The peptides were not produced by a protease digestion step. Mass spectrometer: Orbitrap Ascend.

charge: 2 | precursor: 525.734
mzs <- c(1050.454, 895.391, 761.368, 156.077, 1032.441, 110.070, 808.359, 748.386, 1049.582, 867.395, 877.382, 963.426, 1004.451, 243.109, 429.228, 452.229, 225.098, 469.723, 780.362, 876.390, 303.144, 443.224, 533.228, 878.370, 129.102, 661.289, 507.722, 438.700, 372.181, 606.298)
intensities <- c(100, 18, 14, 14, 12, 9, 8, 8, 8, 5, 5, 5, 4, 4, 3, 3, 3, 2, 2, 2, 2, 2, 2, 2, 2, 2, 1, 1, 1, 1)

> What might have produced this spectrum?
SSDSRQFSH (confidence 99%)

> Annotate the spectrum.
156.077 y1+ +H
243.109 y2+ +S
761.368 y6+
876.390 y7+ +D
438.700 y7++
963.426 y8+ +S
533.228 b5+
661.289 b6+ +Q
808.359 b7+ +F
895.391 b8+ +S
225.098 y2-H2O+
372.181 y6-H2O++
877.382 b8-H2O+
878.370 b8-NH3+
780.362 a7+
867.395 a8+
1050.454 precursor+
110.070 imm(H)

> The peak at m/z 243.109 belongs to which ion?
At m/z 243.109 the ion is y2+, which denotes the last 2 residues (SH), charge 1+.

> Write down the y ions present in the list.
y1, y2, y6, y7 and y8.

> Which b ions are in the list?
b5, b6, b7 and b8.